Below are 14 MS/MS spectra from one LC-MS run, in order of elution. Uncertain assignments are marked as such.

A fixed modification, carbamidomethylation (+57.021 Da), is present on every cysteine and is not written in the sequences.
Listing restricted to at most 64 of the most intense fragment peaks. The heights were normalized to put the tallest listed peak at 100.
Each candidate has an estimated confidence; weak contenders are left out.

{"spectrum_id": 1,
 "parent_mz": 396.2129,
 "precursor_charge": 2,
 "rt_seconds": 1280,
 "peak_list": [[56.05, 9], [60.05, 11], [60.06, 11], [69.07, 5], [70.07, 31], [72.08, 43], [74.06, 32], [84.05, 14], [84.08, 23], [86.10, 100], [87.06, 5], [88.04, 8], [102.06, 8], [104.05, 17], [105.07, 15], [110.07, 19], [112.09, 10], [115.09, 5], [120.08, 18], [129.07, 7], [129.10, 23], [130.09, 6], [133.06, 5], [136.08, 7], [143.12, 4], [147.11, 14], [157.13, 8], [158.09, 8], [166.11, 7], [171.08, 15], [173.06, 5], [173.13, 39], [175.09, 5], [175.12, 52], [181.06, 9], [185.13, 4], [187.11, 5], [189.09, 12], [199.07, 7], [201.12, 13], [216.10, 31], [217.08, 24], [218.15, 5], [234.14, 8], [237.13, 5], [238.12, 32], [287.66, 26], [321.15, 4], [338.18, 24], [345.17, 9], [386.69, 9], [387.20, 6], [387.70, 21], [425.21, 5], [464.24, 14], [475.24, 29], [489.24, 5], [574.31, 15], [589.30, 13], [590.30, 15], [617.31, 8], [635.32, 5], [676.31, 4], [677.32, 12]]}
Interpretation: not identified

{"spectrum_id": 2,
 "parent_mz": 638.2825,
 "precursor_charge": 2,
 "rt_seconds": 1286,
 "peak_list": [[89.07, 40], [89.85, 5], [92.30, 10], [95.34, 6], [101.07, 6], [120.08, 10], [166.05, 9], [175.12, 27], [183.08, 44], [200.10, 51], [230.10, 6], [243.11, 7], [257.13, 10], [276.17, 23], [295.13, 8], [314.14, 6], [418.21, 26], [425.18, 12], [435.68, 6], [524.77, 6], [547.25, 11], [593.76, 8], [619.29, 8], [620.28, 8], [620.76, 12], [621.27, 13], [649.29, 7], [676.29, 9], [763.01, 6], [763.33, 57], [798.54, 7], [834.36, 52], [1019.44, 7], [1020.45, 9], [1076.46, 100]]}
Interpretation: AQGGQASEEGADR
Probability: 99%
Other possibilities: none
Annotation:
- y_1, 175.12
- y_4, 418.21
- y_5, 547.25
- y_6, 676.29
- y_7, 763.33
- y_8, 834.36
- y_10, 1019.44
- y_11, 1076.46
- b_2, 200.10
- b_3, 257.13
- b_4, 314.14
- y_12-H2O^2, 593.76
- b_2-NH3, 183.08
- b_5-NH3, 425.18
- internal QGG, 243.11
- imm Q, 101.07

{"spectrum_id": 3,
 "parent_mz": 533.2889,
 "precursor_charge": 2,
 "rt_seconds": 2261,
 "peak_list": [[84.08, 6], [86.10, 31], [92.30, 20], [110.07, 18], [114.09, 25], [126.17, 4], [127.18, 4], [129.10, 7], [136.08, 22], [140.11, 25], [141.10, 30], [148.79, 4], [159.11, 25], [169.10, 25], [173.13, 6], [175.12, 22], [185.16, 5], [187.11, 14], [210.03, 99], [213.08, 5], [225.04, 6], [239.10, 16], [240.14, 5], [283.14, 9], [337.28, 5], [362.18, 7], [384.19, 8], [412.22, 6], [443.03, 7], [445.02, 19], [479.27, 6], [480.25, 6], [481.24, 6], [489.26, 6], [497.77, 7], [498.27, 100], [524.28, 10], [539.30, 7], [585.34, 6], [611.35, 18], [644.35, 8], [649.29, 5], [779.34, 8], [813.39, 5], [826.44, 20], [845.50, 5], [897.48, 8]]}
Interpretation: APANTIPPER
Probability: 99%
Other possibilities: none
Annotation:
- y_1, 175.12
- y_4, 498.27
- y_5, 611.35
- y_7, 826.44
- y_8, 897.48
- y_9^2, 497.77
- b_2, 169.10
- b_3, 240.14
- y_3-NH3, 384.19
- y_4-H2O, 480.25
- y_4-NH3, 481.24
- y_9-NH3^2, 489.26
- a_2, 141.10
- prec-H2O^2, 524.28
- internal PAN, 283.14
- imm L/I, 86.10

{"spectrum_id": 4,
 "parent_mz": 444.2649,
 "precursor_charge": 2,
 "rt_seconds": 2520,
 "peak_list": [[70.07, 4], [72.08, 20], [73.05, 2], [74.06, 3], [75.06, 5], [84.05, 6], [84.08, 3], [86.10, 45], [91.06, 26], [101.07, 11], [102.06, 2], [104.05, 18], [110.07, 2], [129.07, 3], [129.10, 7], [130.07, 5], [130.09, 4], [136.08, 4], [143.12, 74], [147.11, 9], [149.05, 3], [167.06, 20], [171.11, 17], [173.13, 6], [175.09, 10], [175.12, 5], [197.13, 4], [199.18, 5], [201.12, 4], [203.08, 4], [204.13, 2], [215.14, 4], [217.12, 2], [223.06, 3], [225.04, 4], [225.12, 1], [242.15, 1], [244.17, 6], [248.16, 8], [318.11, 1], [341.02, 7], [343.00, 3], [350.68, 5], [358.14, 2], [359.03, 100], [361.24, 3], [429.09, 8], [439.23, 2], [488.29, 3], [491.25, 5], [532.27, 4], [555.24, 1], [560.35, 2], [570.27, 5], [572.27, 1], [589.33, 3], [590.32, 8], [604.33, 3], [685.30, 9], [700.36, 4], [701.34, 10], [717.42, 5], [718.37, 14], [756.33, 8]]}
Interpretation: AVLLTQDK
Probability: 95%
Other possibilities: none
Annotation:
- y_1, 147.11
- y_4, 491.25
- y_5, 604.33
- y_6, 717.42
- b_2, 171.11
- y_1-H2O, 129.10
- y_1-NH3, 130.09
- a_2, 143.12
- imm V, 72.08
- imm T, 74.06
- imm Q-NH3, 84.05
- imm K-NH3, 84.08
- imm L/I, 86.10
- imm Q, 101.07

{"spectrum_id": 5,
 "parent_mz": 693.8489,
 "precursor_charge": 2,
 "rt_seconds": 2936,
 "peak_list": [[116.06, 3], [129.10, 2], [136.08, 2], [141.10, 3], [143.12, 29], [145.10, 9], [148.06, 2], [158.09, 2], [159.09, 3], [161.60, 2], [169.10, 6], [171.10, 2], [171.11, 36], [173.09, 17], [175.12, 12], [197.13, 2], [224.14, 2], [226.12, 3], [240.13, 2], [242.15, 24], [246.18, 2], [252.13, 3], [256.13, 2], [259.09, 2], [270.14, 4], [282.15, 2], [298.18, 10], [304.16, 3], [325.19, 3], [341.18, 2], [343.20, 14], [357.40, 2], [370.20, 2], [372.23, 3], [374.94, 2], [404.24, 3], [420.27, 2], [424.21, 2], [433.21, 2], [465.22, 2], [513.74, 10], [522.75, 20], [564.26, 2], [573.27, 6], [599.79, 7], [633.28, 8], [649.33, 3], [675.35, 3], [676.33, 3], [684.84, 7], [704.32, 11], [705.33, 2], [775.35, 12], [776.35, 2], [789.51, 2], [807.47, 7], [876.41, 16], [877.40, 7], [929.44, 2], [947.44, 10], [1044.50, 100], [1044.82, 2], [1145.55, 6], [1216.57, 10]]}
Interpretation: LQTRAMNPGGGER
Probability: 75%
Other possibilities: none
Annotation:
- y_1, 175.12
- y_2, 304.16
- y_10, 1044.50
- y_10^2, 522.75
- y_11, 1145.55
- y_11^2, 573.27
- b_2, 242.15
- b_3, 343.20
- y_1-NH3, 158.09
- y_10-H2O^2, 513.74
- y_11-H2O^2, 564.26
- b_2-H2O, 224.14
- b_3-H2O, 325.19
- prec-H2O^2, 684.84

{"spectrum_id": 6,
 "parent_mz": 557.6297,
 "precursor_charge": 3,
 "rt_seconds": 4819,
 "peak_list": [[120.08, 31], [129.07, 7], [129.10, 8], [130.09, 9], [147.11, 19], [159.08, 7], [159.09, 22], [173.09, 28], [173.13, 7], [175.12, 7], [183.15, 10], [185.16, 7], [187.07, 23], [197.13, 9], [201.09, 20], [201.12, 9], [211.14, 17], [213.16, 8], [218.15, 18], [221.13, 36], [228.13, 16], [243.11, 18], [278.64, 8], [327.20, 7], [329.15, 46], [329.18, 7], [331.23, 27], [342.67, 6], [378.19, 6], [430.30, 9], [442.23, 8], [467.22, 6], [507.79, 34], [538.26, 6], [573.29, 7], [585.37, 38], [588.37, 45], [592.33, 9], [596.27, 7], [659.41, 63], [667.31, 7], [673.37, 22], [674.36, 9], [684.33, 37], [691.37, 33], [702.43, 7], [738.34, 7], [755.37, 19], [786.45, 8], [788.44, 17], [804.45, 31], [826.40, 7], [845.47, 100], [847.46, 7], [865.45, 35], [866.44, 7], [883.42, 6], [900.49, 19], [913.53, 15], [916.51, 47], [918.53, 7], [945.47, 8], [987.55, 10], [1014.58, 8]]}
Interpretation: AEQINQAAGEASAVLAK
Probability: 99%
Other possibilities: none
Annotation:
- y_1, 147.11
- y_2, 218.15
- y_3, 331.23
- y_4, 430.30
- y_6, 588.37
- y_7, 659.41
- y_8, 788.44
- y_9, 845.47
- y_10, 916.51
- y_11, 987.55
- b_2, 201.09
- b_3, 329.15
- b_4, 442.23
- b_6, 684.33
- b_7, 755.37
- b_8, 826.40
- b_9, 883.42
- y_1-H2O, 129.10
- y_1-NH3, 130.09
- y_2-NH3, 201.12
- b_5-H2O, 538.26
- b_6-NH3, 667.31
- b_7-NH3, 738.34
- a_2, 173.09
- internal AG, 129.07
- internal AS, 159.08
- internal VL-CO, 185.16
- internal GE, 187.07
- internal VL, 213.16
- internal IN, 228.13
- internal NQ, 243.11
- internal ASAV, 329.18

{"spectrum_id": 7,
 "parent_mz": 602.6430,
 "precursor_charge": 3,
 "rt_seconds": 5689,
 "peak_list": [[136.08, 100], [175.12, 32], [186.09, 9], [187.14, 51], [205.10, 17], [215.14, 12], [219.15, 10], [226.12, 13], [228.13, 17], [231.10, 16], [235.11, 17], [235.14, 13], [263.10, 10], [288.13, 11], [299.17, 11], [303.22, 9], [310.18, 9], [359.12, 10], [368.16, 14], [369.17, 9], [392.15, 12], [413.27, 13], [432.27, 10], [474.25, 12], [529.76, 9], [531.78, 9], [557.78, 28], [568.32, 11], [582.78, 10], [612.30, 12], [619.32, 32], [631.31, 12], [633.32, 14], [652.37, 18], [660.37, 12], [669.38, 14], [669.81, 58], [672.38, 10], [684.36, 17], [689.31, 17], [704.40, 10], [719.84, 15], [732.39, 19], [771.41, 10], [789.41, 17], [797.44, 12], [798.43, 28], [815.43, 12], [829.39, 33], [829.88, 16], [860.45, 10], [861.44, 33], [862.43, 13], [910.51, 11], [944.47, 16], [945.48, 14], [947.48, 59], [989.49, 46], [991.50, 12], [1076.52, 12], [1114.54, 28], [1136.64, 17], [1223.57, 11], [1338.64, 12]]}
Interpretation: INAELQEFQNRCRK
Probability: 40%
Other possibilities: FRDLSIEEYTQIYK via the M+1 peak, probability 25%
The evidence is split between these peptides.
Annotation (first sequence):
- y_2, 303.22
- y_4^2, 310.18
- y_6, 861.44
- y_9^2, 633.32
- b_2, 228.13
- b_3, 299.17
- b_8, 945.48
- y_7-NH3, 991.50

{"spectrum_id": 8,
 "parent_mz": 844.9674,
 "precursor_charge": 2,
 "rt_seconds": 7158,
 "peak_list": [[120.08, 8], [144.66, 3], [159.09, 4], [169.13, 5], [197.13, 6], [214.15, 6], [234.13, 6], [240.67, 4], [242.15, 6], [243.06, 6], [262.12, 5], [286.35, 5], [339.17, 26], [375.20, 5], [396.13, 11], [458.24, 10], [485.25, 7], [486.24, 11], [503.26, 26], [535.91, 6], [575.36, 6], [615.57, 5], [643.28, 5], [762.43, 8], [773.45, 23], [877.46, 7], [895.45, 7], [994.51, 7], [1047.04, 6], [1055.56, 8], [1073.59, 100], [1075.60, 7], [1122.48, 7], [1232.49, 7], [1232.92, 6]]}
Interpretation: QLNFIPVDLGSLSSAK
Probability: 90%
Other possibilities: none
Annotation:
- y_8, 762.43
- y_9, 877.46
- y_11, 1073.59
- b_2, 242.15
- b_4, 503.26
- y_11-H2O, 1055.56
- b_3-NH3, 339.17
- b_4-H2O, 485.25
- b_4-NH3, 486.24
- a_2, 214.15
- internal PV-CO, 169.13
- internal PV, 197.13
- internal NF-CO, 234.13
- internal NF, 262.12
- imm F, 120.08

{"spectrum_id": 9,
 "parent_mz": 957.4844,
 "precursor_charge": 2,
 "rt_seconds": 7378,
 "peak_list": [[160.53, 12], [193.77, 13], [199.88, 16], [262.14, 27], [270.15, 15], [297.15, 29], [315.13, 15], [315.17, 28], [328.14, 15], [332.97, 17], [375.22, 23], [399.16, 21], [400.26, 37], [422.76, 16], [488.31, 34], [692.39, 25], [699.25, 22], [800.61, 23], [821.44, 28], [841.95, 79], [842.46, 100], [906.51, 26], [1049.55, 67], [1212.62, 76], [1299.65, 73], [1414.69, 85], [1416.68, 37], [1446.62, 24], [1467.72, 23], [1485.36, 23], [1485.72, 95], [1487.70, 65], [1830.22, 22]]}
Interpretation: not identified

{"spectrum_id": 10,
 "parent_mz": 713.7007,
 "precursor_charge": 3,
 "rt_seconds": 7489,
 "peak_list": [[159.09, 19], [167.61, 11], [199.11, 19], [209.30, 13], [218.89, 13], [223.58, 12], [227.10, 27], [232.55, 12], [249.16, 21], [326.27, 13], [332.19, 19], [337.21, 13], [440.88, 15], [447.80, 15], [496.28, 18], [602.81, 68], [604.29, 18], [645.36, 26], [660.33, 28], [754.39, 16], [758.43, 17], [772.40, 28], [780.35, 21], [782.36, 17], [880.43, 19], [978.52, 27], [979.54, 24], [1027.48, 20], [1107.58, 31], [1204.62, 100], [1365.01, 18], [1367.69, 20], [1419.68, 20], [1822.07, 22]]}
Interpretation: QLGLTMQYPEGYLEALANK
Probability: 90%
Other possibilities: none
Annotation:
- y_3, 332.19
- y_6, 645.36
- y_7, 758.43
- y_9, 978.52
- y_10, 1107.58
- y_11, 1204.62
- y_11^2, 602.81
- y_12, 1367.69
- b_7, 772.40
- b_5-NH3, 496.28
- b_7-H2O, 754.39
- internal PE-CO, 199.11
- internal PE, 227.10

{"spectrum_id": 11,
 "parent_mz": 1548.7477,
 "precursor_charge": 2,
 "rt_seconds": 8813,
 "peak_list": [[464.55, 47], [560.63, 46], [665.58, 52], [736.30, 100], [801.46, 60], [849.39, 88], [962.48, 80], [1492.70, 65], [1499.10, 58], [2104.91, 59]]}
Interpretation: TLYDAELSQLQQDVTDTNVILSMDNNR
Probability: 60%
Other possibilities: none
Annotation:
- y_6, 736.30
- y_7, 849.39
- y_8, 962.48
- y_13, 1492.70

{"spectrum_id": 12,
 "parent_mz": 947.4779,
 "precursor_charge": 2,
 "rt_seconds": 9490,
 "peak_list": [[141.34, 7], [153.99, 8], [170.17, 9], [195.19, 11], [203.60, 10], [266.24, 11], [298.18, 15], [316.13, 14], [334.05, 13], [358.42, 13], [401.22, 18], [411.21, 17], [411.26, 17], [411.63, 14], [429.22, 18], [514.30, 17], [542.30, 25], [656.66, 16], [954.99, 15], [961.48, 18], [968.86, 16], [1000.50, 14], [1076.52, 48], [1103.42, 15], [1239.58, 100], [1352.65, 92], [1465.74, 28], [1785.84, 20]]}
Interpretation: MPSLIIYDIMNELEGR
Probability: 90%
Other possibilities: none
Annotation:
- y_8, 961.48
- y_9, 1076.52
- y_10, 1239.58
- y_11, 1352.65
- y_12, 1465.74
- b_3, 316.13
- b_4, 429.22
- b_5, 542.30
- b_4-H2O, 411.21
- a_4, 401.22
- a_5, 514.30
- internal PSL, 298.18
- internal PSLI, 411.26

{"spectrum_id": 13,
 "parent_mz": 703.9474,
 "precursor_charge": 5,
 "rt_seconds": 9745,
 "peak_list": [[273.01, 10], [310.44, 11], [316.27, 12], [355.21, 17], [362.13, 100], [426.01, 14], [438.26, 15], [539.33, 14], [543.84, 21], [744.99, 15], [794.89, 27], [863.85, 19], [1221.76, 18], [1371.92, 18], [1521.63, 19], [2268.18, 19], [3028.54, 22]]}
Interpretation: unassigned

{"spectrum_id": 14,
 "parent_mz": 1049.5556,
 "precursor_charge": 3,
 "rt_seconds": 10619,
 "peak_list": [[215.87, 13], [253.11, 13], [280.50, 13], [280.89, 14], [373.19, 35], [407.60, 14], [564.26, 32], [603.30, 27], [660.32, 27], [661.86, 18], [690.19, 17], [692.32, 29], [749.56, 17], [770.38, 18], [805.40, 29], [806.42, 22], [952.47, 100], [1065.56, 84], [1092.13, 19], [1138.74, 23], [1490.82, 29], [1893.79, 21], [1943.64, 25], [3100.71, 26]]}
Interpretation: IVCVMGPIDDSVASLVIAQLLFLQSESNK
Probability: 90%
Other possibilities: none
Annotation:
- y_5, 564.26
- y_6, 692.32
- y_7, 805.40
- y_8, 952.47
- y_9, 1065.56
- y_13, 1490.82
- b_3, 373.19
- b_5, 603.30
- b_6, 660.32

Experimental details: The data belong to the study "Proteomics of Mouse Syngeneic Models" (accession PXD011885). The sample material stems from Mus musculus. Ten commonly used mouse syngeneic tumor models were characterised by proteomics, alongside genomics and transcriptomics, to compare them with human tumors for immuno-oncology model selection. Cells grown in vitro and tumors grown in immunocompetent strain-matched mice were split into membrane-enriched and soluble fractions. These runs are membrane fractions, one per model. Experimental condition: strain: CT26; tumor type: colorectal cancer; extract: membrane-enriched fraction. Digest: trypsin. Instrument: Q Exactive (fragmentation by HCD).